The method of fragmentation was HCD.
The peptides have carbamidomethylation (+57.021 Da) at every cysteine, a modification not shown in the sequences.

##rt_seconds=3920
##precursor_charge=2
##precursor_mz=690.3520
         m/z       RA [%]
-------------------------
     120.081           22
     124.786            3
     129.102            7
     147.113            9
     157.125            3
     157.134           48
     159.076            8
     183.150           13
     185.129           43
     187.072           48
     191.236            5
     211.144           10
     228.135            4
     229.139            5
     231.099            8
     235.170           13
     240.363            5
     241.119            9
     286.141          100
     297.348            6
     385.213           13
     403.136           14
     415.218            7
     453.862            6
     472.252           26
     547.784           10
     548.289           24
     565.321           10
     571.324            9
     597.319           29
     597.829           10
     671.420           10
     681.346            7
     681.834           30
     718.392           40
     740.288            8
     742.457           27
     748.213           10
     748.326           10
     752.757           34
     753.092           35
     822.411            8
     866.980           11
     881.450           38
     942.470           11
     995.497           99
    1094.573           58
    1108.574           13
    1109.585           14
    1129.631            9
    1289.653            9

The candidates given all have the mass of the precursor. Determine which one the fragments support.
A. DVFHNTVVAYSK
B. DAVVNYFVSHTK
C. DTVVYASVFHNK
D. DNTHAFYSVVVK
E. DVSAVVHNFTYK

Candidate B: DAVVNYFVSHTK. Count of matched b and y ions: 1 for A, 12 for B, 2 for C, 1 for D and 2 for E.

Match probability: 0.99
Marked peaks: 147.11 y1 +K | 472.25 y4 +SHT | 571.32 y5 +V | 718.39 y6 +F | 881.45 y7 +Y | 1094.57 y9 +VN | 547.78 y9^2+ | 597.32 y10^2+ +V | 187.07 b2 +DA | 286.14 b3 +V | 385.21 b4 +V | 995.50 b9 | 129.10 y1-H2O | 159.08 a2 | 681.35 precursor-H2O^2+ | 681.83 precursor-NH3^2+ | 120.08 F immonium